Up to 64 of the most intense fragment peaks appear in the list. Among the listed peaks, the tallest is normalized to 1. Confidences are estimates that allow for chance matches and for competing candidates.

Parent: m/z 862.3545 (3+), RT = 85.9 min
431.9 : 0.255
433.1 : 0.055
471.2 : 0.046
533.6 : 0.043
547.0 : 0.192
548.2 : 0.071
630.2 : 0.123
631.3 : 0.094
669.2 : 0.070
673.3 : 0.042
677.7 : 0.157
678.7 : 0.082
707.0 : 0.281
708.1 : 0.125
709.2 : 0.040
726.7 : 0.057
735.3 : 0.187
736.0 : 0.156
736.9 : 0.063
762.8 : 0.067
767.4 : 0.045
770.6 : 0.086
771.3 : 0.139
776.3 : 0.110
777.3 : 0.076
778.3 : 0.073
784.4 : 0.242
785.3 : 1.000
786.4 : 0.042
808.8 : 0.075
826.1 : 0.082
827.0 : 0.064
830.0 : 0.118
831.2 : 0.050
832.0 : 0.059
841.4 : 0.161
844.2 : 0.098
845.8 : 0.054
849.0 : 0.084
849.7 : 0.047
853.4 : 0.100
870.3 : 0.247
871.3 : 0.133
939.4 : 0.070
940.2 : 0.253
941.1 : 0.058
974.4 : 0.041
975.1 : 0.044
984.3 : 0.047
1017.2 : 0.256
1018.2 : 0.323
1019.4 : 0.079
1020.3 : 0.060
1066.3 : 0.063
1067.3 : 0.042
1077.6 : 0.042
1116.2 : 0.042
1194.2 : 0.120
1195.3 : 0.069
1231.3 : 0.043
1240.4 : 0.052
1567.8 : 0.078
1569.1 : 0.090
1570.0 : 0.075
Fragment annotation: 785.3 b11++, 707.0 y5, 1017.2 y7, 431.9 y3, 940.2 b13++, 870.3 y6, 547.0 y4, 735.3 b10++, 677.7 b9++, 871.3 y6 13C, 708.1 y5 13C, 630.2 b4, 1194.2 b8, 548.2 y4 13C, 1195.3 b8 13C, 1066.3 b7, 433.1 y3 13C, 1231.3 y9, 1067.3 b7 13C, 1116.2 y8
Hits:
  [+229.1629]-EATVM[+15.9949]C[+57.0215]EQC[+57.0215]DVFYC[+57.0215]DPC[+57.0215]R: very high
Mods: a TMT 6/10/11-plex tag on the N-terminus, oxidation on M5, carbamidomethylation on C6, carbamidomethylation on C9, carbamidomethylation on C14 and carbamidomethylation on C17; Chemical formula: C102[13C]4H162N27[15N]O37S5; Monoisotopic mass: 2584.0364 Da; Precursor mass error: +2.0 ppm; Explained intensity: 51%; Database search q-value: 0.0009; Residues whose order the peaks leave open: E1-V4, M5-E7, P16-R18

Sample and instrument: Species listed for the study: Homo sapiens and Mus musculus. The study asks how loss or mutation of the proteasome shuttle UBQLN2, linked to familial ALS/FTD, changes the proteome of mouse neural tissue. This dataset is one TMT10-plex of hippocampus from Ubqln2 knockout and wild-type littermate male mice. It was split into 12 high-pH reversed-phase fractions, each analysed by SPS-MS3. The sample: material: hippocampus; tmt channels: Ubqln2 knockout and wild type littermates mixed; method: TMT10-plex SPS-MS3, Orbitrap Fusion; fraction: 7. Protein digestion was performed with trypsin. The spectra were recorded with CID fragmentation. Fragment masses are of low resolution, good to about 0.5 m/z.